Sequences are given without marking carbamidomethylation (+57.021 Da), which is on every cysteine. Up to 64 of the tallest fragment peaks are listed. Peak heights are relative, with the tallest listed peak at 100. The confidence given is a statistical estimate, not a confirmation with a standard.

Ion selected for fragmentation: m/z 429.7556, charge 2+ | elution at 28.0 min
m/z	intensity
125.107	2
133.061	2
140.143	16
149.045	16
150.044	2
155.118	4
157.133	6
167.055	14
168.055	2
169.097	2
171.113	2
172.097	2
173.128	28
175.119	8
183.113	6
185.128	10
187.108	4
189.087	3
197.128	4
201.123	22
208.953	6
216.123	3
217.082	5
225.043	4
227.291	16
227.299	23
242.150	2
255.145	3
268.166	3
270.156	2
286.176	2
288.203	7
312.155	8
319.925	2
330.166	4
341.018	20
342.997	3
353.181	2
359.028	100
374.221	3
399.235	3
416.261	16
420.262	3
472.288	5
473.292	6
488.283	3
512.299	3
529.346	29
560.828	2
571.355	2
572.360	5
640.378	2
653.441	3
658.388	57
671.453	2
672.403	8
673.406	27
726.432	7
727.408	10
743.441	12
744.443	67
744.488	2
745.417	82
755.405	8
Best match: LSELQLR
How sure: 0.99
PTMs: none; Molecular formula: C37H67N11O12; Calculated monoisotopic mass: 857.4971 Da; Precursor mass error: -0.5 ppm; Explained intensity: 38%; Measured neutral mass: 857.497 Da; Residues whose order the peaks leave open: none
Assigned peaks:
125.107	2	n/a
133.061	2	n/a
140.143	16	n/a
149.045	16	n/a
150.044	2	n/a
155.118	4	n/a
157.133	6	n/a
167.055	14	n/a
168.055	2	n/a
169.097	2	n/a
171.113	2	n/a
172.097	2	n/a
173.128	28	a(2)
175.119	8	y(1)
183.113	6	b(2)-H2O
185.128	10	n/a
187.108	4	n/a
189.087	3	n/a
197.128	4	n/a
201.123	22	b(2)
208.953	6	n/a
216.123	3	n/a
217.082	5	n/a
225.043	4	n/a
227.291	16	n/a
227.299	23	n/a
242.150	2	n/a
255.145	3	n/a
268.166	3	n/a
270.156	2	n/a
286.176	2	n/a
288.203	7	y(2)
312.155	8	b(3)-H2O
319.925	2	n/a
330.166	4	b(3)
341.018	20	n/a
342.997	3	n/a
353.181	2	n/a
359.028	100	n/a
374.221	3	n/a
399.235	3	y(3)-NH3
416.261	16	y(3)
420.262	3	n/a
472.288	5	n/a
473.292	6	n/a
488.283	3	n/a
512.299	3	n/a
529.346	29	y(4)
560.828	2	n/a
571.355	2	n/a
572.360	5	n/a
640.378	2	y(5)-H2O
653.441	3	n/a
658.388	57	y(5)
671.453	2	n/a
672.403	8	n/a
673.406	27	n/a
726.432	7	n/a
727.408	10	y(6)-H2O
743.441	12	n/a
744.443	67	n/a
744.488	2	n/a
745.417	82	y(6)
755.405	8	n/a

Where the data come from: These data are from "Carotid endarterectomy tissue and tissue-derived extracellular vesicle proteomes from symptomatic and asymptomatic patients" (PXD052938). The sample material stems from Homo sapiens. Tissue was pulverised and extracted in RIPA buffer. EVs were isolated by collagenase digestion, size exclusion chromatography and density gradient ultracentrifugation. Digestion used the PreOmics iST kit (Lys-C/trypsin). Label-free LC-MS/MS was run on an Orbitrap Exploris 480. Enzymatic digestion was performed using trypsin. Spectra were recorded on Orbitrap Exploris 480 using HCD fragmentation.